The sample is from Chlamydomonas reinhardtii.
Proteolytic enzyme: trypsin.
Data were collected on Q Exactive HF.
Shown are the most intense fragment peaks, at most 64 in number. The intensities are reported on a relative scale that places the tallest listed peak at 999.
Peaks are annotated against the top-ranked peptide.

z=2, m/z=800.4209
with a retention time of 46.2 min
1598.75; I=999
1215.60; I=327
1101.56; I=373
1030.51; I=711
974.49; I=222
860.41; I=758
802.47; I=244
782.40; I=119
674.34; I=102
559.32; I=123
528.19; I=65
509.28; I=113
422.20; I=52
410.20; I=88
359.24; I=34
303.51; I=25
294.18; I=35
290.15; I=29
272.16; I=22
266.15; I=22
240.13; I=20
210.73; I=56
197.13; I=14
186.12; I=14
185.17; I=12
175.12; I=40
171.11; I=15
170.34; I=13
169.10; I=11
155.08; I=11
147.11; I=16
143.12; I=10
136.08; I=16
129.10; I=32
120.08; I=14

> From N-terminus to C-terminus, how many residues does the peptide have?
The peptide is 16 residues long.

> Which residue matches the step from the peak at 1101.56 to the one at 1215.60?
The step is 114.04; asparagine (N) has residue mass 114.04 and matches it.

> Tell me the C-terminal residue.
It is arginine (R).

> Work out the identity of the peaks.
y1 175.12; y3 359.24; y5 559.32; y6 674.34; y8 860.41; y10 1030.51; y11 1101.56; y12 1215.60; b2 171.11; y8-NH3++ 422.20; a2 143.12; internal-GLT 272.16

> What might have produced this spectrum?
LGLTNAGLGEDAEALR (99%)

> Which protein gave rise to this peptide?
Copper transport protein (COPT1, Q0ZB34), residues 137 to 152.